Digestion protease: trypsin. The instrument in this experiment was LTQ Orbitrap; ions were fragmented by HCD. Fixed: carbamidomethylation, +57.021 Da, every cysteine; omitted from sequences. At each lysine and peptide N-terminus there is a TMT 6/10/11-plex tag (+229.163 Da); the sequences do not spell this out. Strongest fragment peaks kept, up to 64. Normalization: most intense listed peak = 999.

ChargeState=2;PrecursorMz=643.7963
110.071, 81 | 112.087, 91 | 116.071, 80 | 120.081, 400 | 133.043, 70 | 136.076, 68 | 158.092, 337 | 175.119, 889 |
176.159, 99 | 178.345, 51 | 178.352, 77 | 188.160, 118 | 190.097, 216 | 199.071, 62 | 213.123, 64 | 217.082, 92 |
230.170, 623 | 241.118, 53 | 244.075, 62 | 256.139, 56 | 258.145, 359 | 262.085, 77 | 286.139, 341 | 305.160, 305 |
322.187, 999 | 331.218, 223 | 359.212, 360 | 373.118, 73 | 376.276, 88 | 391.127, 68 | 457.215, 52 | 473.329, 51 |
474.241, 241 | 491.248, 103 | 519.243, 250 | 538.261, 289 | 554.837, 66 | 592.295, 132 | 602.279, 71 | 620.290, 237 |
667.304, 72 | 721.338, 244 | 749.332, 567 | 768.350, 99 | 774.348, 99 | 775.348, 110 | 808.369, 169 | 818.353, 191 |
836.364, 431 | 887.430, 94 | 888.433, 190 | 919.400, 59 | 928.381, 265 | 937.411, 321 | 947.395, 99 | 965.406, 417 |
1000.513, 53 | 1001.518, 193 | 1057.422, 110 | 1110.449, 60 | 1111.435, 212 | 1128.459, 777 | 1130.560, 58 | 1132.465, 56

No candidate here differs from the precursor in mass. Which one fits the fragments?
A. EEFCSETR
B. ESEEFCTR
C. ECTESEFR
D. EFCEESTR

Answer: C
Matched b and y ions stand at 3 for A, 3 for B, 12 for C and 3 for D.

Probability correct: 0.99
Fragment annotation:
mz,ion
112.087,imm. R-NH3
120.081,imm. F
133.043,imm. C(cam)
158.092,y1-NH3
175.119,y1
199.071,internal ES-H2O
217.082,internal ES
230.170,tag ion
244.075,internal CT-H2O
262.085,internal CT
305.160,y2-NH3
322.187,y2
331.218,a1
359.212,b1
373.118,internal CTE-H2O
391.127,internal CTE
491.248,a2
519.243,b2
538.261,y4
592.295,a3
602.279,b3-H2O
620.290,b3
667.304,y5
721.338,a4
749.332,b4
768.350,y6
808.369,a5
818.353,b5-H2O
836.364,b5
928.381,y7
937.411,a6
947.395,b6-H2O
965.406,b6